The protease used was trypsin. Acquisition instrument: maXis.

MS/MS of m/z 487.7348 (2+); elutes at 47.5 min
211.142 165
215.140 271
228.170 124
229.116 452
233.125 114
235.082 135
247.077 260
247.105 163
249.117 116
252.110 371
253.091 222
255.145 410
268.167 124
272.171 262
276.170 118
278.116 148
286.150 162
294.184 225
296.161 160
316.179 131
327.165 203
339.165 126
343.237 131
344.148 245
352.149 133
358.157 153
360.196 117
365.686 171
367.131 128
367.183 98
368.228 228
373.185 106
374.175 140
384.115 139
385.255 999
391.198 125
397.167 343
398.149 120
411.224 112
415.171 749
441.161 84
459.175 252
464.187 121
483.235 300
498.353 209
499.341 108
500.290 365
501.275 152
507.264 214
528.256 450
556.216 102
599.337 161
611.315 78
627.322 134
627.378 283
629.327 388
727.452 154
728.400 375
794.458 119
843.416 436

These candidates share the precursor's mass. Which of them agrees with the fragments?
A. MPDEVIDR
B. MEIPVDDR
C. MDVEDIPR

C (MDVEDIPR). Count the b and y ions that match: 2 for A, 2 for B and 7 for C.

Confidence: 99%
Peak identities:
- b2, 247.077
- y2-NH3, 255.145
- y2, 272.171
- internal DVE, 344.148
- y3-NH3, 368.228
- y3, 385.255
- internal DVED, 459.175
- y4, 500.290
- y5-H2O, 611.315
- y5, 629.327
- y6, 728.400
- y7, 843.416